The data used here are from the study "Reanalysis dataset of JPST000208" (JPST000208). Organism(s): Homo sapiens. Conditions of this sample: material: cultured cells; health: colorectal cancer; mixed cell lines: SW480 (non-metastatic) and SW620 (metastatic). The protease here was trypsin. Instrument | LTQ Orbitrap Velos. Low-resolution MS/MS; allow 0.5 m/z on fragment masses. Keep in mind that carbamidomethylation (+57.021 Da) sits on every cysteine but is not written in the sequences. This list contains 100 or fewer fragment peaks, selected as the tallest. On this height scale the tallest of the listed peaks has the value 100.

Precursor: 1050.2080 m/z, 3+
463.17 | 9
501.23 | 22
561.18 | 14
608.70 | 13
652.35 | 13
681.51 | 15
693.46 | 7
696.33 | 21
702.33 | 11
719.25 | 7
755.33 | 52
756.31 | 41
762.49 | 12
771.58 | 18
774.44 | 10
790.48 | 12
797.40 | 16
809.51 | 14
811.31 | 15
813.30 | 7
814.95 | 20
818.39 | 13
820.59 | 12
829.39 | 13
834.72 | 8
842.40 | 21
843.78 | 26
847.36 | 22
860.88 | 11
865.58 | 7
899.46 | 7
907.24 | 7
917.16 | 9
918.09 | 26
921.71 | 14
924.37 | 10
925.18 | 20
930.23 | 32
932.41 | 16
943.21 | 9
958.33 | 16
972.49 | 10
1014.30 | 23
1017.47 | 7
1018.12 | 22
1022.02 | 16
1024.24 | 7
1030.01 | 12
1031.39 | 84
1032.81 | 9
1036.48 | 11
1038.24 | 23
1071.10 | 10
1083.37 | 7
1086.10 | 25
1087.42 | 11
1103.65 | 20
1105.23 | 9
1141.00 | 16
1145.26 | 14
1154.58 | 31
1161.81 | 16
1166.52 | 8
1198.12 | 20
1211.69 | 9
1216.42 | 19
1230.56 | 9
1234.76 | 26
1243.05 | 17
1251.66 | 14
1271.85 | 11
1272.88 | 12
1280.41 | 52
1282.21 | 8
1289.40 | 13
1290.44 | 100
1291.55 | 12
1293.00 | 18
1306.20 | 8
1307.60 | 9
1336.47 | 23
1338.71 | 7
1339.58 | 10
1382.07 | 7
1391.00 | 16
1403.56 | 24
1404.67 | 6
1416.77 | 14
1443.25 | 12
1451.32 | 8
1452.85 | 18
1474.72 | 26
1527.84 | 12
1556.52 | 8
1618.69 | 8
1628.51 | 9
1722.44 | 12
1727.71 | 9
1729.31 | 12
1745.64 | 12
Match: QLKEAQVQYPLQTFAIGM[Oxidation]EDSPDLLAAR [probable]
PTMs: oxidation on M18 | Monoisotopic mass: 3147.5911 Da | Bond coverage: 11 of 27 | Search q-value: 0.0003 | Protein match: Asparagine synthetase [glutamine-hydrolyzing] (ASNS, P08243) | Species: Homo sapiens | Neutral mass: 3147.602 Da
Peak assignments: 463.17 b8++; 702.33 y13++; 755.33 y7+; 797.40 b7+; 811.31 y15++; 842.40 y8+; 930.23 b16++; 958.33 b17++; 1031.39 y19++; 1087.42 b19-H2O++; 1216.42 y11-NH3+; 1290.44 y12+; 1291.55 y12+ M+1; 1403.56 y13+; 1404.67 y13+ M+1; 1416.77 b25++; 1443.25 b26-H2O++; 1474.72 y14+; 1527.84 b13+